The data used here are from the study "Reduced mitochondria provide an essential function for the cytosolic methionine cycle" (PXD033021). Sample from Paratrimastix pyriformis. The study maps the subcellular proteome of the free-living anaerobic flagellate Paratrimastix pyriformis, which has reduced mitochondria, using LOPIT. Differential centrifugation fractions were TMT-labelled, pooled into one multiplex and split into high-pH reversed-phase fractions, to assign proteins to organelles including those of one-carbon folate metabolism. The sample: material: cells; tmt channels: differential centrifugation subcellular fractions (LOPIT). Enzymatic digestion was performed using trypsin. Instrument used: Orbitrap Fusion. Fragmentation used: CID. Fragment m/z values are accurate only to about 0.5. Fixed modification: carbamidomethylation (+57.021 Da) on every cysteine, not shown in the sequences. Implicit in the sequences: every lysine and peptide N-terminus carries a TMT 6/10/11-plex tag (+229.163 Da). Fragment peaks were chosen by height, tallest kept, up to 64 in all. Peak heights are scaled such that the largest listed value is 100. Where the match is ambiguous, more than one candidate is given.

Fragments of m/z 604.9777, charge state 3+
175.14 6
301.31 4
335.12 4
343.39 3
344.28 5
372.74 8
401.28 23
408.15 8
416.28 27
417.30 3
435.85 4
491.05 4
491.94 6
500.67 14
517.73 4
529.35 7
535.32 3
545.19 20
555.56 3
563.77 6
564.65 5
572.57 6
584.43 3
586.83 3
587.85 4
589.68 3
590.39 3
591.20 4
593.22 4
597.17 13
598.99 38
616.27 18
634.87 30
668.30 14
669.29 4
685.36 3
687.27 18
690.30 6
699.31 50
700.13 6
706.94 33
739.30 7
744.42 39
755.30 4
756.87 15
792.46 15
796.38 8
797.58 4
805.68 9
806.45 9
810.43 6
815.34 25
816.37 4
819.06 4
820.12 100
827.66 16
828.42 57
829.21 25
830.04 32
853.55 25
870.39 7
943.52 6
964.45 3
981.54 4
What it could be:
- ADEAAGAQGGAAGRPER - secure, 99%
Formula: C70[13C]4H122N25[15N]O27 | Monoisotopic mass: 1811.9077 Da | Precursor error: +2.0 ppm | Explained intensity: 63% | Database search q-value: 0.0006 | Protein: TmcB/TmcC TPR repeats domain-containing protein (PAPYR_1365, A0ABQ8UZF1) | Position in protein: 699-715 | Order not shown by the fragments: A12-R14, P15-E16
Ion assignments: {"y1": 175.14, "b1": 301.31, "y3": 401.28, "b2": 416.28, "b2 isotope": 417.30, "y9²⁺": 435.85, "b9²⁺": 500.67, "b10²⁺": 529.35, "y11²⁺": 535.32, "b3": 545.19, "y12²⁺": 563.77, "y5-NH3": 597.17, "precursor-H2O³⁺": 598.99, "b4": 616.27, "y14²⁺": 634.87, "y6-NH3": 668.30, "y6": 685.36, "b5": 687.27, "y15²⁺": 699.31, "b14²⁺": 706.94, "b6": 744.42, "y16²⁺": 756.87, "y8-NH3": 796.38, "y8-NH3 isotope": 797.58, "b7": 815.34, "b7 isotope": 816.37, "b16²⁺": 820.12, "y9": 870.39, "b8": 943.52}